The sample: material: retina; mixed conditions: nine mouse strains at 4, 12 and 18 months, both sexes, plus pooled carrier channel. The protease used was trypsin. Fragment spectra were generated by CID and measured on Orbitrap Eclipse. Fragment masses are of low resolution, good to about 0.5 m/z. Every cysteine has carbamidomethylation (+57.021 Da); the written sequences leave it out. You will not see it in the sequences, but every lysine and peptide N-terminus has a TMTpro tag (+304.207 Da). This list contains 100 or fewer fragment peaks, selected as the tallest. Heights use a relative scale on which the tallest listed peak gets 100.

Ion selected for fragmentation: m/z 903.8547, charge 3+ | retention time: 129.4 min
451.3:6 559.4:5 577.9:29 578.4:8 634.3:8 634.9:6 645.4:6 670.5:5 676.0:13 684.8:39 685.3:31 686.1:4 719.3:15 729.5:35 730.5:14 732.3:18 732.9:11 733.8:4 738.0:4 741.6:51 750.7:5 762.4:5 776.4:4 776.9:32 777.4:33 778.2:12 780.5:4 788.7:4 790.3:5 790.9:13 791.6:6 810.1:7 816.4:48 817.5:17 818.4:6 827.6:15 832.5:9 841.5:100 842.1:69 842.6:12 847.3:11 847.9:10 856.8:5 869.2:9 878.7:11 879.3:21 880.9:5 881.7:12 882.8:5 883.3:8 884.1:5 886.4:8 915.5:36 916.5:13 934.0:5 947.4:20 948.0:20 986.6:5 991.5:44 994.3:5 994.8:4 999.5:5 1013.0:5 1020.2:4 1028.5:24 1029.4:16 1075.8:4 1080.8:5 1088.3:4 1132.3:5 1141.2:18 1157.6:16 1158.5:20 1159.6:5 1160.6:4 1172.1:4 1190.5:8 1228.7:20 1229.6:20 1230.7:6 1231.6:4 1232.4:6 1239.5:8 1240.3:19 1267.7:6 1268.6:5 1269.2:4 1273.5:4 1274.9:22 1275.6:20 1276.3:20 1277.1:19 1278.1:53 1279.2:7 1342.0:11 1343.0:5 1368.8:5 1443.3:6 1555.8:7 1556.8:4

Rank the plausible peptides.
1. KACADITLAELVSGLEVVGR - 0.99

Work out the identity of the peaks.
559.4 -> y_5, 577.9 -> b_5(2+), 684.8 -> b_7(2+), 729.5 -> y_7, 730.5 -> y_7+i, 741.6 -> b_8(2+), 777.4 -> b_9(2+), 780.5 -> a_2, 816.4 -> y_8, 817.5 -> y_8+i, 832.5 -> b_10-H2O(2+), 841.5 -> b_10(2+), 915.5 -> y_9, 916.5 -> y_9+i, 947.4 -> b_12(2+), 991.5 -> b_13(2+), 1028.5 -> y_10, 1029.4 -> y_10+i, 1157.6 -> y_11, 1228.7 -> y_12, 1267.7 -> b_6, 1268.6 -> b_6+i, 1368.8 -> b_7, 1555.8 -> y_15, 1556.8 -> y_15+i

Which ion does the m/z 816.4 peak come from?
Peak m/z 816.4 -> y_8: the last 8 residues (SGLEVVGR), charge 1+.